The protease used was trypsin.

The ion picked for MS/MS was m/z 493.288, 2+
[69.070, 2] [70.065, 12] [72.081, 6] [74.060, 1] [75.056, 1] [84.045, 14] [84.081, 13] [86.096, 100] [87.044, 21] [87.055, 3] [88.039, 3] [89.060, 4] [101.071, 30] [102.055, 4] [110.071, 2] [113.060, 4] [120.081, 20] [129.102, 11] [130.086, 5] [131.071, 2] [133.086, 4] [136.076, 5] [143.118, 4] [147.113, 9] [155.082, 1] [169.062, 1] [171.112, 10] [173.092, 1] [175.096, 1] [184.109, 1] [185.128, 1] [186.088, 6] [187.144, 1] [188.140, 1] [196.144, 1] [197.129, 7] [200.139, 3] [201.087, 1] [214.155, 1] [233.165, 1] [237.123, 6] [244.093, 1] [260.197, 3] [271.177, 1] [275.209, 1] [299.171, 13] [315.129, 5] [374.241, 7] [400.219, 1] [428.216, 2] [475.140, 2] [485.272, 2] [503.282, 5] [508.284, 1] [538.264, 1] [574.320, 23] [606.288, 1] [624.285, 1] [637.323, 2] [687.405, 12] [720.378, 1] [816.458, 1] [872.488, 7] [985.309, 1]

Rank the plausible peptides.
1. LGQIAENLK (prob. 99%)

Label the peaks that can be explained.
84.045 -> immonium E-H2O | 84.081 -> immonium K-NH3 | 86.096 -> immonium L/I | 87.055 -> immonium N | 101.071 -> immonium Q | 102.055 -> immonium E | 129.102 -> y1-H2O+ | 130.086 -> y1-NH3+ | 143.118 -> a2+ | 147.113 -> y1+ | 171.112 -> b2+ | 173.092 -> int. AE-CO | 185.128 -> int. IA | 186.088 -> int. GQ | 201.087 -> int. AE | 244.093 -> int. EN | 260.197 -> y2+ | 271.177 -> a3+ | 299.171 -> b3+ | 315.129 -> int. AEN | 374.241 -> y3+ | 428.216 -> int. IAEN | 485.272 -> y4-H2O+ | 503.282 -> y4+ | 574.320 -> y5+ | 687.405 -> y6+ | 872.488 -> y8+

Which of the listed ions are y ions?
y1, y2, y3, y4, y5, y6 and y8.

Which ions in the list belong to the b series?
b2 and b3.